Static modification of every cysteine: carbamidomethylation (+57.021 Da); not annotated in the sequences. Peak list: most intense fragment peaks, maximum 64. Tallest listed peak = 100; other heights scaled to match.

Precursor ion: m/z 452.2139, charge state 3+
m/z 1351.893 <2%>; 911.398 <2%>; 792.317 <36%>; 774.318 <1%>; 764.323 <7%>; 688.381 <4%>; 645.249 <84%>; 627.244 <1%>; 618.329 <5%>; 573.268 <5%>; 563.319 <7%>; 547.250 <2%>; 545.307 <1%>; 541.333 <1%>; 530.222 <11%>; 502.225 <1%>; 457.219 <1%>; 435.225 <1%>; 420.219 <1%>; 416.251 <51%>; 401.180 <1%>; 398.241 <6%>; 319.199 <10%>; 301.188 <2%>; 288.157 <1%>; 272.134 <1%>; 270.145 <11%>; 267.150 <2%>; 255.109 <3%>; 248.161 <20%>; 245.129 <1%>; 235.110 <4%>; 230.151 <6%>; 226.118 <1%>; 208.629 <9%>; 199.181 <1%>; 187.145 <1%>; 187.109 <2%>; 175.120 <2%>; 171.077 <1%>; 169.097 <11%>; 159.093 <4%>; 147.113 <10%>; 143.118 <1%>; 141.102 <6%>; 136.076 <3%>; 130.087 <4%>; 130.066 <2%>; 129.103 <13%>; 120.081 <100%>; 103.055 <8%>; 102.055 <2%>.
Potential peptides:
  DREEDFFPATK | 99%
Mods: none
Elemental formula: C60H87N15O21
Calculated mass: 1353.6201 Da
Intensity explained: 88%
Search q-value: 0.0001
Ions assigned:
m/z 1351.893 <2%> = none; 911.398 <2%> = none; 792.317 <36%> = b6; 774.318 <1%> = none; 764.323 <7%> = a6; 688.381 <4%> = none; 645.249 <84%> = b5; 627.244 <1%> = b5-H2O; 618.329 <5%> = none; 573.268 <5%> = none; 563.319 <7%> = y5; 547.250 <2%> = none; 545.307 <1%> = y5-H2O; 541.333 <1%> = none; 530.222 <11%> = b4; 502.225 <1%> = a4; 457.219 <1%> = none; 435.225 <1%> = none; 420.219 <1%> = none; 416.251 <51%> = y4; 401.180 <1%> = b3; 398.241 <6%> = y4-H2O; 319.199 <10%> = y3; 301.188 <2%> = y3-H2O; 288.157 <1%> = none; 272.134 <1%> = b2; 270.145 <11%> = internal PAT; 267.150 <2%> = none; 255.109 <3%> = b2-NH3; 248.161 <20%> = y2; 245.129 <1%> = internal FP; 235.110 <4%> = none; 230.151 <6%> = y2-H2O; 226.118 <1%> = none; 208.629 <9%> = y4^2+; 199.181 <1%> = none; 187.145 <1%> = none; 187.109 <2%> = none; 175.120 <2%> = none; 171.077 <1%> = none; 169.097 <11%> = internal PA; 159.093 <4%> = none; 147.113 <10%> = y1; 143.118 <1%> = none; 141.102 <6%> = internal PA-CO; 136.076 <3%> = none; 130.087 <4%> = y1-NH3; 130.066 <2%> = none; 129.103 <13%> = y1-H2O; 120.081 <100%> = imm F; 103.055 <8%> = none; 102.055 <2%> = imm E.

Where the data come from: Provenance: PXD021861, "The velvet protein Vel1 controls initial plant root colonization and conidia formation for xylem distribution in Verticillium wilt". Sample origin: Verticillium dahliae JR2. Recorded for this sample: strain: JR2; material: mycelium; medium: potato dextrose medium; time: 72 h growth; extract: GFP-Trap affinity pull-down. The proteins underwent trypsin digestion. Analysis was carried out on Q Exactive HF. Fragment m/z values are singly charged equivalents where a charge could be assigned, and as recorded otherwise.